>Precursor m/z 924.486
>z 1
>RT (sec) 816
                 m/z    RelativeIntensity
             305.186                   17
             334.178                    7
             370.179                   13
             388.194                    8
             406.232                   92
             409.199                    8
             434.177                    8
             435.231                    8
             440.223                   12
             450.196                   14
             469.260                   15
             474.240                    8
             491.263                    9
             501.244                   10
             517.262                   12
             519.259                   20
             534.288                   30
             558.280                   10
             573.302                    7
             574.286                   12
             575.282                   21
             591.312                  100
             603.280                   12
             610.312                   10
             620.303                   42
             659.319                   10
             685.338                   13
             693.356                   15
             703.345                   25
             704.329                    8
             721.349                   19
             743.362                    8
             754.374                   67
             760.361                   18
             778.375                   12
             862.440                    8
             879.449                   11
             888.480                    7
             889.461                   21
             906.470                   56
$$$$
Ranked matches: {"GLYGQTTGK": "almost certain"}
Backbone bonds with an ion: 7 of 8; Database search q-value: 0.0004
Peak labels: 305.186: y(3); 334.178: b(3); 406.232: y(4); 450.196: YGQT internal; 491.263: a(5); 501.244: b(5)-H2O; 517.262: y(5)-NH3; 519.259: b(5); 534.288: y(5); 573.302: y(6)-H2O; 574.286: y(6)-NH3; 591.312: y(6); 603.280: b(6)-NH3; 620.303: b(6); 693.356: a(7); 703.345: b(7)-H2O; 704.329: b(7)-NH3; 721.349: b(7); 754.374: y(7); 760.361: b(8)-H2O; 778.375: b(8); 906.470: p-H2O

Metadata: The analysed material came from Homo sapiens. Sample conditions: material: pancreatic islets; clinical group: non-diabetic donor; treatment: none (untreated); extract: HLA class I-bound peptides (W6/32 immunoprecipitation). Protease: none. Acquisition was done on timsTOF SCP.